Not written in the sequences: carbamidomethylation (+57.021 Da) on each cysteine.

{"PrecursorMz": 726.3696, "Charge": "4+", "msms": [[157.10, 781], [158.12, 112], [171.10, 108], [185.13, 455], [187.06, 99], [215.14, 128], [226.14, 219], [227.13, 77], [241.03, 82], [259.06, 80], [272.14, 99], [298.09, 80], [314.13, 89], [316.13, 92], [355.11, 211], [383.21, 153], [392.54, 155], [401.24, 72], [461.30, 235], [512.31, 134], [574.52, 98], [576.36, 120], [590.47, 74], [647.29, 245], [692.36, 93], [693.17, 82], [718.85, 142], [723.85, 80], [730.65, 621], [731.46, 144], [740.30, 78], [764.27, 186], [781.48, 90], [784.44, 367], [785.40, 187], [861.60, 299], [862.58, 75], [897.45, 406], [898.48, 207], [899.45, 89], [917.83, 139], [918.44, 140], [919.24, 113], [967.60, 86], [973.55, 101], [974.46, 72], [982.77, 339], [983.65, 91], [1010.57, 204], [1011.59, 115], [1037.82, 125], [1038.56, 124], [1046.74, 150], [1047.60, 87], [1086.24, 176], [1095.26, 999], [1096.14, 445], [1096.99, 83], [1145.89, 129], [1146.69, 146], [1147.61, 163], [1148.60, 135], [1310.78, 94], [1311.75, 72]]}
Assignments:
- 157.10: a2+
- 185.13: y1+ or b2+
- 314.13: b3+
- 461.30: y3+
- 574.52: y9++
- 576.36: y4+
- 647.29: y5+
- 723.85: y11++
- 730.65: y17+++
- 764.27: y18+++
- 781.48: y12++
- 784.44: y6+
- 785.40: y6+ M+1
- 861.60: y13++
- 897.45: y7+
- 898.48: y7+ M+1
- 918.44: y14++
- 973.55: y15-H2O++
- 982.77: y15++
- 1010.57: y8+
- 1011.59: y8+ M+1
- 1046.74: y16++
- 1086.24: y17-H2O++
- 1095.26: y17++
- 1145.89: y18++
- 1147.61: y9+
- 1148.60: y9+ M+1
- 1310.78: y10+
- 1311.75: y10+ M+1
Call: ALEEGLTPQEICDK(+8.01)YHIIHADIYR(+10.01) [99%]
Mods: a heavy SILAC label on K14 and a heavy SILAC label on R24
Theoretical neutral mass: 2901.4450 Da
Explained intensity: 63%
Bonds covered: 17 of 23
Protein match: Methionine--tRNA ligase, cytoplasmic (MARS1, P56192)
Position in protein: 322-345
Taxon: Homo sapiens
Neutral mass: 2901.449 Da

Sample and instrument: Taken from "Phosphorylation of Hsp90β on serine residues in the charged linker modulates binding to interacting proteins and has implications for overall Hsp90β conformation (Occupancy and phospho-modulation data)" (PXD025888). The sample material stems from Homo sapiens. Which instrument? Orbitrap Fusion. MS2 resolution: low (0.5 m/z tolerance).